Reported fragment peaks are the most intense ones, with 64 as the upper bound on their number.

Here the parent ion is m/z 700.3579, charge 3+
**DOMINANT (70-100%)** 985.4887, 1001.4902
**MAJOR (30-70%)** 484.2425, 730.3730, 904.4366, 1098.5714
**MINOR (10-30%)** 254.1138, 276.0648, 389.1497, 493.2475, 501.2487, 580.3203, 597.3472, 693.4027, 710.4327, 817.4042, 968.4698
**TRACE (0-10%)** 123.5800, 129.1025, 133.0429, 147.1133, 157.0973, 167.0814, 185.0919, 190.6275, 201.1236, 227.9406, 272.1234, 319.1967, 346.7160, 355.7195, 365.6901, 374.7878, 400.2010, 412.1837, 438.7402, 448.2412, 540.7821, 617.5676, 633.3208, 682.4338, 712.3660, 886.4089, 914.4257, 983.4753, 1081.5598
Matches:
1. QGGRVVIC(+57.02)DLPSSPGQETAK, 0.99
PTMs: carbamidomethylation on C8
Theoretical neutral mass: 2098.0477 Da
Mass error: +2.0 ppm
Explained intensity: 95%
Cleavages seen: 11 of 19
Protein: 3-hydroxyacyl-CoA dehydrogenase type-2 (LOC113494026, A0A7E5VID2)
Observed mass: 2098.052 Da
Order not shown by the fragments: Q1-V6, C8-D9, G15-Q16, T18-A19
Peak annotations: 129.10 [y1-H2O], 133.04 [Imm-C(cam)], 147.11 [y1], 157.10 [internal PS-CO], 167.08 [internal PS-H2O], 185.09 [internal PS], 201.12 [y2-NH3], 254.11 [internal PSS-H2O], 272.12 [internal PSS], 276.06 [internal C(+57.02)D], 319.20 [y3], 346.72 [b7-H2O 2+], 355.72 [b7 2+], 365.69 [y7 2+], 389.15 [internal IC(+57.02)D], 400.20 [y8-H2O 2+], 412.18 [internal PGQE], 448.24 [y4], 484.24 [b9-H2O 2+], 493.25 [b9 2+], 501.25 [y10 2+], 540.78 [b10-H2O 2+], 580.32 [b6-NH3], 597.35 [b6], 633.32 [y6], 682.43 [a7], 693.40 [b7-NH3], 710.43 [b7], 712.37 [y7-H2O], 730.37 [y7], 817.40 [y8], 904.44 [y9], 968.47 [b9-NH3], 983.48 [y10-H2O], 985.49 [b9], 1001.49 [y10], 1098.57 [b10]

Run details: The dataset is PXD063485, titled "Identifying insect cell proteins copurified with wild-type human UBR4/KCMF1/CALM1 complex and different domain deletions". Sampled organism(s): Trichoplusia ni. Sample details: strain: High Five cells; material: purified recombinant human UBR4/KCMF1/CALM1 complex with copurified insect proteins; extract: HisTrap affinity and size-exclusion purification. Protein cleavage by trypsin. For these measurements the instrument was Orbitrap Exploris 480 and fragmentation was done by HCD.